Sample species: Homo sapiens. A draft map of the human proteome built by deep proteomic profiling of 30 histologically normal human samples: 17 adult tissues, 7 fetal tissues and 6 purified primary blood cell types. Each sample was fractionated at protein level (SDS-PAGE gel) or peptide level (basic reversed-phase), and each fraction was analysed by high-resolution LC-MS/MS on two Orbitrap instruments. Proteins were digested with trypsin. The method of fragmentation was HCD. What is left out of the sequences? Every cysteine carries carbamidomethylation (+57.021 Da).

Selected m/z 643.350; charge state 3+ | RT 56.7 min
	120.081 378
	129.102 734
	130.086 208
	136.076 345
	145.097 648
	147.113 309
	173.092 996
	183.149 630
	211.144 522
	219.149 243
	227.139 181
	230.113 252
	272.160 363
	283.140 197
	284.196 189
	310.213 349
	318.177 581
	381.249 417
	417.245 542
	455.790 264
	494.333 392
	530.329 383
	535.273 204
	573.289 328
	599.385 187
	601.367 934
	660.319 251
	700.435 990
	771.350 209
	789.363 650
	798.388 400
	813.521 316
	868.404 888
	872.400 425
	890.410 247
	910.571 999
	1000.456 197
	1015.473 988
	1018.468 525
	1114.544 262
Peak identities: 147.113 [y1], 318.177 [y3], 417.245 [y4], 530.329 [y5], 601.367 [y6], 700.435 [y7], 813.521 [y8], 910.571 [y9], 455.790 [y9^2+], 573.289 [b5], 660.319 [b6], 789.363 [b7], 890.410 [b8], 1018.468 [b9], 129.102 [y1-H2O], 130.086 [y1-NH3], 211.144 [b2-NH3], 771.350 [b7-H2O], 872.400 [b8-H2O], 1000.456 [b9-H2O], 230.113 [internal-TQ], 284.196 [internal-LVA], 310.213 [internal-PLV], 381.249 [internal-PLVA], 494.333 [internal-PLVAL]
Best match: KVSEESETQPLVALVGNK
Certainty: 99%
Mods: none
Formula: C83H142N22O30
Protein match: Ras-related protein Rab-28 (RAB28, P51157)
Residues: 113-130
Measured neutral mass: 1927.028 Da
Order not shown by the fragments: K1-E5, G16-N17